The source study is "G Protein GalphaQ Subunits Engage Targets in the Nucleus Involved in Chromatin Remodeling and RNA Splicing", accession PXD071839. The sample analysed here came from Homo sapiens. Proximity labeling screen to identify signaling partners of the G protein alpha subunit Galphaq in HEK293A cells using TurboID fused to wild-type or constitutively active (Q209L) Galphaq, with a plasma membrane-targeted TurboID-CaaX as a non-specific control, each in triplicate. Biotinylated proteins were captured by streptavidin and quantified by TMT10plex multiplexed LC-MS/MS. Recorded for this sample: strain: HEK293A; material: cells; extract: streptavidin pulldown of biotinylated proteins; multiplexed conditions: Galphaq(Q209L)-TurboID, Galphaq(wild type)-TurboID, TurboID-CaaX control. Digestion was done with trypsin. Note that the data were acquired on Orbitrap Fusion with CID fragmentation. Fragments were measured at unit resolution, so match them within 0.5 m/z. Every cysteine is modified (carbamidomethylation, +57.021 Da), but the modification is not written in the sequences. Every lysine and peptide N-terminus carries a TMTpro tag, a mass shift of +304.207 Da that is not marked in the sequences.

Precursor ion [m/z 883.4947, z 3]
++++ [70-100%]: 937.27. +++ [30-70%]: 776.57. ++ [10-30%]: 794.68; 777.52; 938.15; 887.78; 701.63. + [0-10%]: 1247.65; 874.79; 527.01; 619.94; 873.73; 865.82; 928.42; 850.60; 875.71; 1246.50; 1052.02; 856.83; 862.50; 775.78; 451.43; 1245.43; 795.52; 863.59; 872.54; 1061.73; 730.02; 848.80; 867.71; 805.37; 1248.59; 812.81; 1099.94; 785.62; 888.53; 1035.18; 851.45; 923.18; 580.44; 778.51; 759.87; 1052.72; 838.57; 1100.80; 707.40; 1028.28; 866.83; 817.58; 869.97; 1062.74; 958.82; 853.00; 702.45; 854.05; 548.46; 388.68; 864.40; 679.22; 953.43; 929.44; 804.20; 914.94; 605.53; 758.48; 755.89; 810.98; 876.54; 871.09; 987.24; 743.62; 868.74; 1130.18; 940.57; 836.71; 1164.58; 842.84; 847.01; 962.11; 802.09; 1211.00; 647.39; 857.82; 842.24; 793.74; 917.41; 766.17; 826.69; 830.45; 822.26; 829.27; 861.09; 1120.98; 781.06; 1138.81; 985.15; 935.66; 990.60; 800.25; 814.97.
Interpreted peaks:
y1: 451.43
y2: 580.44
b7^2: 701.63
b8^2: 730.02
y4: 776.57
y4 M+1: 777.52
b9^2: 794.68
b10^2: 887.78
b11^2: 937.27
b13^2: 1035.18
b4: 1052.72
y6: 1061.73
y6 M+1: 1062.74
y8: 1247.65
y8 M+1: 1248.59
Candidate: KEADSVYGEWVPVEK
Confidence in the match: 99%
Formula: C103[13C]21H193N21[15N]6O35 | Calculated mass: 2647.4679 Da | Explained intensity: 51% | Bonds covered: 8 of 14 | From protein: Protein SON (SON, P18583)